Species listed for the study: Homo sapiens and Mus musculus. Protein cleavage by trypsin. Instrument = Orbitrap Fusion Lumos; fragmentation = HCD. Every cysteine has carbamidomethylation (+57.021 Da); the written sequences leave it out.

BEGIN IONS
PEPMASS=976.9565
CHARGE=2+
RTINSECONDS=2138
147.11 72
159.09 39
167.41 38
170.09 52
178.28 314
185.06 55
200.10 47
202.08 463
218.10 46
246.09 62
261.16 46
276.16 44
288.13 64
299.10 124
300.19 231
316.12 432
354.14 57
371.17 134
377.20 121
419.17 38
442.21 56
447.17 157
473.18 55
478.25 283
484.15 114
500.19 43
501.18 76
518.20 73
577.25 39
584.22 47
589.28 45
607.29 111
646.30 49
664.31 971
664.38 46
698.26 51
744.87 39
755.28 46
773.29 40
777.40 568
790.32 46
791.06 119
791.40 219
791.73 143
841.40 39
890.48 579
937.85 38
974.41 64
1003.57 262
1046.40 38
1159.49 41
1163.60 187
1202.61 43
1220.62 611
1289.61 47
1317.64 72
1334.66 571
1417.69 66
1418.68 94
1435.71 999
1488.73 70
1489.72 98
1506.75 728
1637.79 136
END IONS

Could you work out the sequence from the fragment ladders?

At charge 2+, a precursor m/z of 976.9565 gives a neutral mass of 1951.898 Da.

Stepping through the y ions from the C-terminus, beginning from water plus a proton (19.018):
y1 147.11: +128.09 = K
y2 276.16: +129.05 = E
y3 377.20: +101.04 = T
y4 478.25: +101.05 = T
y5 607.29: +129.04 = E
y6 664.31: +57.02 = G
y7 777.40: +113.09 = L/I
y8 890.48: +113.08 = L/I
y9 1003.57: +113.09 = L/I
y10 1163.60: +160.03 = C(+57.02)
y11 1220.62: +57.02 = G
y12 1334.66: +114.04 = N
y13 1435.71: +101.05 = T
y14 1506.75: +71.04 = A
y15 1637.79: +131.04 = M
Interval from the last y ion to the full peptide (MH+): 315.12 = a gap that may be E + W (this step gives no order)

b series, N-terminal residue first, counted from a proton (1.007):
b2 202.08: +201.07 = a gap that may be N + S (this step gives no order)
b3 316.12: +114.04 = N
b4 447.17: +131.05 = M
b5 518.20: +71.03 = A
b 790.32: +272.12 = a gap, left open
b 1289.61: +499.29 = a gap, left open

Result: <gap 201.07>NMATNGCLLLGETTEK, incomplete where a mass is shown. L stands for leucine or isoleucine, which have the same mass.

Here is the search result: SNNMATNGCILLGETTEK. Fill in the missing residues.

201.07 Da is SN, whose residues add up to 201.075.
The peptide's calculated mass is 1951.898 Da.

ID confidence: 0.99
Peaks accounted for:
y1	147.11
b2-17	185.06
b2	202.08
internal-NM-28	218.10
internal-NM	246.09
y2	276.16
a3	288.13
b3-17	299.10
b3	316.12
y3	377.20
a4	419.17
b4	447.17
y4	478.25
b5-18	500.19
b5-17	501.18
b5	518.20
y5-18	589.28
y5	607.29
y6-18	646.30
y6	664.31
y14-18^2	744.87
b8-17	773.29
y7	777.40
b8	790.32
y8	890.48
y9	1003.57
b10-17	1046.40
b11-17	1159.49
y10	1163.60
y11-18	1202.61
y11	1220.62
b12	1289.61
y12-17	1317.64
y12	1334.66
y13-18	1417.69
y13-17	1418.68
y13	1435.71
y14-18	1488.73
y14-17	1489.72
y14	1506.75
y15	1637.79